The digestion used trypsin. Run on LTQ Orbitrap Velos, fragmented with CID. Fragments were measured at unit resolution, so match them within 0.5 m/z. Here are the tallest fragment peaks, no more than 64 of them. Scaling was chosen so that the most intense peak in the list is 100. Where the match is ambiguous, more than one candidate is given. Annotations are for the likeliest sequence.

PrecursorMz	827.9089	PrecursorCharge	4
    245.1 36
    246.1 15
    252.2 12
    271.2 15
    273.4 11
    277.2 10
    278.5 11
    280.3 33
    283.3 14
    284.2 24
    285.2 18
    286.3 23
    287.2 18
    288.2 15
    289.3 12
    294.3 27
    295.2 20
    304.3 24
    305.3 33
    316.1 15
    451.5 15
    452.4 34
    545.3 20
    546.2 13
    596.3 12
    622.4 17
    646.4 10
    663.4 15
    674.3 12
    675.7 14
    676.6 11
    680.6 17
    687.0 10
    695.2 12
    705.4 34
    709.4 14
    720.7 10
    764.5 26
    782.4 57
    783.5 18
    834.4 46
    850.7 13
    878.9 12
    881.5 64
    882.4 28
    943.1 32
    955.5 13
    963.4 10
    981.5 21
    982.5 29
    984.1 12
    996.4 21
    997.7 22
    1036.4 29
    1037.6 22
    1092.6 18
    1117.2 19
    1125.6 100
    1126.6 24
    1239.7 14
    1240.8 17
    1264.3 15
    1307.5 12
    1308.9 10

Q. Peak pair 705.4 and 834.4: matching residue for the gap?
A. Gap of 129.0 observed, consistent with residue mass 129.0 for glutamate (E).

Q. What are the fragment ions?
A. 304.3 [y2 +ER], 545.3 [y4 +QL], 273.4 [y4^2], 705.4 [y5 +C(cam)], 834.4 [y6 +E], 981.5 [y7 +M(ox)], 878.9 [y11^2], 943.1 [y12^2 +E], 1036.4 [y14^2 +SV], 1092.6 [y15^2 +I], 1264.3 [y18^2 +VDE], 452.4 [b1 +(itraq8)-M(ox)], 596.3 [b3 +GS], 782.4 [b5 +SV], 881.5 [b6 +V], 996.4 [b7 +D], 1125.6 [b8 +E], 286.3 [y2-18], 963.4 [y7-18], 764.5 [b5-18 or y9^2], 783.5 [b5+i], 882.4 [b6+i], 1126.6 [b8+i]

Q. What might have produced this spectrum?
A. (itraq8)-M(ox)GSSVVDEISVEEVNK(itraq8)M(ox)EC(cam)QLER (very strong)